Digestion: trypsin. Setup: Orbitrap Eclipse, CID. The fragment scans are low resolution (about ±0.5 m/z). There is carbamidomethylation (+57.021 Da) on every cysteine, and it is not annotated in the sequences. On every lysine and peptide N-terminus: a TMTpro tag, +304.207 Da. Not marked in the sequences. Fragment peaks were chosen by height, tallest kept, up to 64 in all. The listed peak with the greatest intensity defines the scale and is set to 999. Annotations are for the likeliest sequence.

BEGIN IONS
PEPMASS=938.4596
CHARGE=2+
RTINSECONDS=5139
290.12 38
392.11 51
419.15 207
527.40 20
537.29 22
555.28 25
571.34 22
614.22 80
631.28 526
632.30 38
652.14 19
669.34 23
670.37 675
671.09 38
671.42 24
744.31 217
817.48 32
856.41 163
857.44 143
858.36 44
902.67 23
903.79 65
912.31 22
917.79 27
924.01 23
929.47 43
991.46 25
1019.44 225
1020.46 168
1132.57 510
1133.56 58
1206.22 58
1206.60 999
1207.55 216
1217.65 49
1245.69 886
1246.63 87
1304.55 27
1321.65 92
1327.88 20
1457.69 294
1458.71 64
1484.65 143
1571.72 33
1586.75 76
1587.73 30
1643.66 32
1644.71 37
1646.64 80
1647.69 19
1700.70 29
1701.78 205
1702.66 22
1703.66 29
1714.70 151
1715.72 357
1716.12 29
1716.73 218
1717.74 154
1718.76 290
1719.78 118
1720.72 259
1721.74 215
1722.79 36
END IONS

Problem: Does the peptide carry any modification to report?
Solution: Modifications to report: none.

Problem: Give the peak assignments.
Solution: y(2) = 290.12; y(3) = 419.15; y(5) = 631.28; y(6) = 744.31; y(7) = 857.44; y(8) = 1020.46; y(9) = 1206.60; y(10) = 1321.65; y(11) = 1484.65; b(1) = 392.11; b(2) = 555.28; b(3) = 670.37; b(4) = 856.41; b(5) = 1019.44; b(6) = 1132.57; b(7) = 1245.69; b(9) = 1457.69; b(10) = 1586.75; b(11) = 1701.78; y(5)-NH3 = 614.22; y(10)-NH3 = 1304.55; b(2)-H2O = 537.29; a(2) = 527.40; a(5) = 991.46; a(7) = 1217.65; p-H2O 2+ = 929.47; y(5) isotope = 632.30; y(7) isotope = 858.36; b(6) isotope = 1133.56; y(9) isotope = 1207.55; b(7) isotope = 1246.63; b(9) isotope = 1458.71; b(10) isotope = 1587.73; b(11) isotope = 1702.66

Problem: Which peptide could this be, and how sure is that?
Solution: SYDWYLLPDEDR
Confidence: 99%

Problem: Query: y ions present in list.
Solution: y2, y3, y5, y6, y7, y8, y9, y10 and y11.

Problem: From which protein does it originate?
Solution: Coproheme decarboxylase (chdC, A0A291QIC1), residues 146 to 157.

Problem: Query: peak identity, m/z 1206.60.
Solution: Peak at m/z 1206.60, assigned y(9): the last 9 residues (WYLLPDEDR), charge 1+.

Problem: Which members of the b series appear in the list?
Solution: b1, b2, b3, b4, b5, b6, b7, b9, b10 and b11.